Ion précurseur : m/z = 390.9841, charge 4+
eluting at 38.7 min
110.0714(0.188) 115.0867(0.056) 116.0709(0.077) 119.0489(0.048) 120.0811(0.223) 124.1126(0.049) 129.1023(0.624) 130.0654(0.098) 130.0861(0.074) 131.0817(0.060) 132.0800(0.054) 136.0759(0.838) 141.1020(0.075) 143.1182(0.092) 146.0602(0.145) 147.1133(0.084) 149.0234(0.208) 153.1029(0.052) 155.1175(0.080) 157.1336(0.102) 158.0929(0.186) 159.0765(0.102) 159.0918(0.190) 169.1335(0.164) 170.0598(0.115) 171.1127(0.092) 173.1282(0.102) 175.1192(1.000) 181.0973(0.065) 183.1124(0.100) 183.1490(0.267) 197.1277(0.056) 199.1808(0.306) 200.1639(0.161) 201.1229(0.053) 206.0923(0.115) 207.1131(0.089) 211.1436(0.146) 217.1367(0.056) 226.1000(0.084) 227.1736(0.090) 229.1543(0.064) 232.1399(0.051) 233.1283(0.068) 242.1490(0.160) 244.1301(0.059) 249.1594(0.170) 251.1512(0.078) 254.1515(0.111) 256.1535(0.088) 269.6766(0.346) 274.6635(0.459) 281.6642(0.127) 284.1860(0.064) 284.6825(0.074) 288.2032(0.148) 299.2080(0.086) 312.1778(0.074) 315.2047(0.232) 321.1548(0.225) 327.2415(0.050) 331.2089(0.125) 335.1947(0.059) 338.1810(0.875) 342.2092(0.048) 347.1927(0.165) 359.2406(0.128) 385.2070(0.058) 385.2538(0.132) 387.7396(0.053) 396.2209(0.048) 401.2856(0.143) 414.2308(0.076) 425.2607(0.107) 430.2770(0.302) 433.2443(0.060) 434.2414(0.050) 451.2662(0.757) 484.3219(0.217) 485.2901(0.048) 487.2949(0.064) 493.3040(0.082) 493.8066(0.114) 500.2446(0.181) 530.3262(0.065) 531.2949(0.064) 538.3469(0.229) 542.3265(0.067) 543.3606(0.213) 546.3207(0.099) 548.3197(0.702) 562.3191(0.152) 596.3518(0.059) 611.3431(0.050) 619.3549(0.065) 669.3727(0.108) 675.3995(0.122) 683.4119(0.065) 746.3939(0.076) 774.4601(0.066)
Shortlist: {"KAVDKITGSLPLYR": "99%"}
Modifications: none
Stretches of unproven order: K1-V3, I6-S9
Peaks accounted for: {"y1": 175.1192, "y2": 338.1810, "y3": 451.2662, "y4": 548.3197, "y4^2": 274.6635, "y5^2": 331.2089, "b3": 299.2080, "b4": 414.2308, "b5": 542.3265, "y1-17": 158.0929, "y2-17": 321.1548, "y3-17": 434.2414, "y4-17": 531.2949, "b2-17": 183.1124, "b3-18^2": 141.1020, "b4-18": 396.2209, "internal-LPLY": 487.2949, "Imm-Y": 136.0759}

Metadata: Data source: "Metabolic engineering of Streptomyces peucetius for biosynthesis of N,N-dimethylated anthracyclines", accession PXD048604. Biological source: Streptomyces peucetius subsp. caesius. Proteolysis: trypsin. Tandem mass spectra were obtained on Q Exactive HF by means of HCD fragmentation.